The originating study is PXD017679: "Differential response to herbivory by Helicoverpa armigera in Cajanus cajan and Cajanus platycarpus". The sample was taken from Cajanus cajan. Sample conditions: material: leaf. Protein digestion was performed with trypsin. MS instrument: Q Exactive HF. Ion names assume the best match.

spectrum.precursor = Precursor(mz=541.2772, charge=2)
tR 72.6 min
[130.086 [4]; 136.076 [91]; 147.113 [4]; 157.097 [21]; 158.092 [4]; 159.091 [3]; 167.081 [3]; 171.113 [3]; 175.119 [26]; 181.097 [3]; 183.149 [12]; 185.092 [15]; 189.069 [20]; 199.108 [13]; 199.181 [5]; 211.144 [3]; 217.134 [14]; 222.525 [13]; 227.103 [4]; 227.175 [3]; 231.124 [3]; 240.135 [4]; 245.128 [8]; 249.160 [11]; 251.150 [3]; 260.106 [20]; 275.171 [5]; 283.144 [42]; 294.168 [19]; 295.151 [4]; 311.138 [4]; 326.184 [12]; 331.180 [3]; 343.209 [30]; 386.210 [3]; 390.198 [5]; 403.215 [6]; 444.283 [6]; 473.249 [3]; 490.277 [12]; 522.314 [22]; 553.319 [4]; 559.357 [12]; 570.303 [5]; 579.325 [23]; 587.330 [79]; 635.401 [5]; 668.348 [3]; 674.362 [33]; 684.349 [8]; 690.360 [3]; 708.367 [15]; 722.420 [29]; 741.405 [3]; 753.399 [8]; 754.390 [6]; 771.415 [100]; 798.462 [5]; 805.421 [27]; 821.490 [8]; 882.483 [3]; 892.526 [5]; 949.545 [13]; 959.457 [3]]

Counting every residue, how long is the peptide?
9 residues in total.

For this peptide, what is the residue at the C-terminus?
R, arginine.

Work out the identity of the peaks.
175.119 (y(1)), 343.209 (y(3)), 490.277 (y(4)), 587.330 (y(5)), 294.168 (y(5)^2), 674.362 (y(6)), 771.415 (y(7)), 386.210 (y(7)^2), 311.138 (b(2)), 158.092 (y(1)-NH3), 326.184 (y(3)-NH3), 473.249 (y(4)-NH3), 570.303 (y(5)-NH3), 753.399 (y(7)-H2O), 754.390 (y(7)-NH3), 283.144 (a(2)), 157.097 (int PS-CO), 167.081 (int PS-H2O), 185.092 (int PS), 217.134 (int FP-CO), 245.128 (int FP), 136.076 (immonium Y)

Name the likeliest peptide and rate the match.
YFPSPFPAR (99%)

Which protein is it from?
Ribonuclease UK114 family (KK1_006029, A0A151U2B8), residues 158 to 166.

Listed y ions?
y1, y3, y4, y5, y6 and y7.